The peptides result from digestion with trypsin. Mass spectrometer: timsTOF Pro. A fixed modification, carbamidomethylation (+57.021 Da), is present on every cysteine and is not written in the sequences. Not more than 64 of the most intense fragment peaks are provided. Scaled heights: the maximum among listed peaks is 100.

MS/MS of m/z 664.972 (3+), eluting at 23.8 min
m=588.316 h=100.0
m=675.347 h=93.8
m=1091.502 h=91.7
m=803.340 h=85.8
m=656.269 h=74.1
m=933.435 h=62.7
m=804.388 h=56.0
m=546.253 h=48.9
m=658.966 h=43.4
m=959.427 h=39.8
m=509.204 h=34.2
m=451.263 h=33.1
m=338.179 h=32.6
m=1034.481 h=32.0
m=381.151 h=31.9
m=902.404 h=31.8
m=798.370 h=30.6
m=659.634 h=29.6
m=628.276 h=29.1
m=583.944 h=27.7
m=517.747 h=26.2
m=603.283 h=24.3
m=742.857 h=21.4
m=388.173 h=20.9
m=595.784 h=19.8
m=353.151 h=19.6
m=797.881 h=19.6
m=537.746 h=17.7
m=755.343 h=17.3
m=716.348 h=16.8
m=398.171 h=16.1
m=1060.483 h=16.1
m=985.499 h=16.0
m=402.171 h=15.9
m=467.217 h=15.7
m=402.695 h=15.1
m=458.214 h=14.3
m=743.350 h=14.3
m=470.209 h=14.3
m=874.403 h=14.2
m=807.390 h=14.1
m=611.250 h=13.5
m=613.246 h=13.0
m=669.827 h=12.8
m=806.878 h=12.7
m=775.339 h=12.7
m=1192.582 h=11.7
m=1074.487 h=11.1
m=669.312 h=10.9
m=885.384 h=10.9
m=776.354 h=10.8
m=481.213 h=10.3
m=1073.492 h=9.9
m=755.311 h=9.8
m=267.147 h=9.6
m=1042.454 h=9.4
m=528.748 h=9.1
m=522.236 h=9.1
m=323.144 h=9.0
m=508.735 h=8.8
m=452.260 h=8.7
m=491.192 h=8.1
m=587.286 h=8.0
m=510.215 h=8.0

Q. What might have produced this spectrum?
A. GEGHQFFVGTEESHIYR (0.99)

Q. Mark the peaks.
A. 323.144 -> int GHQ, 338.179 -> y2, 353.151 -> a4, 381.151 -> b4, 402.171 -> b7^2, 402.695 -> y6^2, 451.263 -> y3, 458.214 -> y7-H2O^2, 467.217 -> y7^2, 470.209 -> int GHQF, 481.213 -> a5, 491.192 -> b5-H2O, 508.735 -> y8-H2O^2, 509.204 -> b5, 517.747 -> y8^2, 522.236 -> b10-NH3^2, 537.746 -> y9-NH3^2, 546.253 -> y9^2, 583.944 -> y14^3, 587.286 -> y10-NH3^2, 588.316 -> y4, 595.784 -> y10^2, 628.276 -> a6, 656.269 -> b6, 658.966 -> precursor-H2O^3, 669.312 -> y11^2, 675.347 -> y5, 742.857 -> y12^2, 775.339 -> a7, 797.881 -> y13-H2O^2, 798.370 -> y13-NH3^2, 803.340 -> b7, 804.388 -> y6, 806.878 -> y13^2, 885.384 -> b8-NH3, 902.404 -> b8, 933.435 -> y7, 959.427 -> b9, 1034.481 -> y8, 1042.454 -> b10-H2O, 1060.483 -> b10, 1073.492 -> y9-H2O, 1074.487 -> y9-NH3, 1091.502 -> y9